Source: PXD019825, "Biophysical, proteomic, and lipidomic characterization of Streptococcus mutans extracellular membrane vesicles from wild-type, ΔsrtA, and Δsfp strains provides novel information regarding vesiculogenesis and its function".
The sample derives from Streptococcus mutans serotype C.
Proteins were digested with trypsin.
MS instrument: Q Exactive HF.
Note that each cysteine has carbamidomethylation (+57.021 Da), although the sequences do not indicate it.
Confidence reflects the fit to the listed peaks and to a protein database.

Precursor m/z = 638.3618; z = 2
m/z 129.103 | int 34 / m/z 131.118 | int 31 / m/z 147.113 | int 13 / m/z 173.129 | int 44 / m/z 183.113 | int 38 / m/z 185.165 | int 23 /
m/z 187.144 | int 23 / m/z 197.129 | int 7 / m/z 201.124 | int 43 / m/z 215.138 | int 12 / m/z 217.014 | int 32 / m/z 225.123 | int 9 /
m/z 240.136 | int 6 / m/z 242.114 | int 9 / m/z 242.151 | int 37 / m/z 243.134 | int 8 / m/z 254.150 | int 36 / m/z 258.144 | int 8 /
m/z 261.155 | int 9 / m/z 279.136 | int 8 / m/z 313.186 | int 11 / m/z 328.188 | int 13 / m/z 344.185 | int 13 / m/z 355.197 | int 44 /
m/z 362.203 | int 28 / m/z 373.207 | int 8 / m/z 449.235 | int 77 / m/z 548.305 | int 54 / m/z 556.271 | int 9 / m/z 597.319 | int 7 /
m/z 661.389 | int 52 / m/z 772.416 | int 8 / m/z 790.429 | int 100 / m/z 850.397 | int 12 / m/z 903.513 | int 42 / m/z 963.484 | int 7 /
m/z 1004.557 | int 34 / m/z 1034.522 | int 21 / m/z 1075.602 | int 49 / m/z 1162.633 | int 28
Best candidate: LSATIELVSSQK, 99%
Modifications: none | Chemical formula: C55H98N14O20 | Calculated mass: 1274.7082 Da | Bond coverage: 10 of 11 | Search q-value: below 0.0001 | From protein: Phosphoenolpyruvate carboxylase (ppc, Q8DV10) | Protein's organism: Streptococcus mutans | Measured neutral mass: 1274.709 Da
Fragment assignments: 147.11 (y1); 362.20 (y3); 449.24 (y4); 548.31 (y5); 661.39 (y6); 790.43 (y7); 903.51 (y8); 1004.56 (y9); 1075.60 (y10); 1162.63 (y11); 201.12 (b2); 373.21 (b4); 129.10 (y1-H2O); 258.14 (y2-NH3); 772.42 (y7-H2O); 183.11 (b2-H2O); 254.15 (b3-H2O); 355.20 (b4-H2O); 597.32 (b6-H2O); 173.13 (a2); 187.14 (int TI-CO); 197.13 (int TI-H2O); 215.14 (int TI); 225.12 (int IE-H2O); 243.13 (int IE)